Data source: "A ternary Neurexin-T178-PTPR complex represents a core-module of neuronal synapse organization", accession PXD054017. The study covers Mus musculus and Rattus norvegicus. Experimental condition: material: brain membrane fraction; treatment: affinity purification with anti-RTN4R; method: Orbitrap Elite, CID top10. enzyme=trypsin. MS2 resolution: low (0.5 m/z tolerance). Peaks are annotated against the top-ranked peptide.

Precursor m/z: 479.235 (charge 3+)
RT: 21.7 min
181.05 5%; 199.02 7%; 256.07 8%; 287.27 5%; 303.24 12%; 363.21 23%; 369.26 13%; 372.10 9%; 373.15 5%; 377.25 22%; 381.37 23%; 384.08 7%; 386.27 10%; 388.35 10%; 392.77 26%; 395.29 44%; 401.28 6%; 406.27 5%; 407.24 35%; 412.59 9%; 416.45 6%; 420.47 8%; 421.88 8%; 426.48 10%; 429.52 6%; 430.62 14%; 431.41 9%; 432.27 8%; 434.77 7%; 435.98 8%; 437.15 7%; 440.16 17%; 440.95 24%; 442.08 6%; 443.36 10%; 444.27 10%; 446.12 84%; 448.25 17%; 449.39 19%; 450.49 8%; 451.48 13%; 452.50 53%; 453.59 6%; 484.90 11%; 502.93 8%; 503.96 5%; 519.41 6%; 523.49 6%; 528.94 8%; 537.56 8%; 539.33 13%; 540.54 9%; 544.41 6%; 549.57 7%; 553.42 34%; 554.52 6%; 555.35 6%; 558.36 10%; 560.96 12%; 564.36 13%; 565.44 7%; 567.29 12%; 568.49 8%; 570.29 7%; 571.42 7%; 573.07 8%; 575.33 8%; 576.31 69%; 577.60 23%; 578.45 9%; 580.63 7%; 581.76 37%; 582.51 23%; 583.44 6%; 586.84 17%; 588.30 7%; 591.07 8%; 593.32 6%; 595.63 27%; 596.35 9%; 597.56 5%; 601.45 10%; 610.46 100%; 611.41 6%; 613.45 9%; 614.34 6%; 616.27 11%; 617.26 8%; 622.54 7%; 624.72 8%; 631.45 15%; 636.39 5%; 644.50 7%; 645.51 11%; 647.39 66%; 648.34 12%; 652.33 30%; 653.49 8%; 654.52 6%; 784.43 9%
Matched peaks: 303.24 = y3, 519.41 = y5, 576.31 = y6, 647.39 = y7, 784.43 = y8, 392.77 = y8^2+, 449.39 = y9^2+, 484.90 = y10^2+, 553.42 = y11^2+, 581.76 = y12^2+, 610.46 = y13^2+, 407.24 = y13^3+, 539.33 = b6, 652.33 = b7, 395.29 = b8^2+, 502.93 = b11^2+, 567.29 = b12^2+, 645.51 = b14^2+, 558.36 = y6-H2O or b12-H2O^2+, 648.34 = y7 M+1, 653.49 = b7 M+1
Candidate sequences:
#1 [Formyl]-STGGHALHAGSEGVK (70%)
#2 S[Formyl]TGGHALHAGSEGVK (10%)
#3 ST[Formyl]GGHALHAGSEGVK (5%)
Too few site-determining ions to place the modification firmly.
Protein's organism: Mus musculus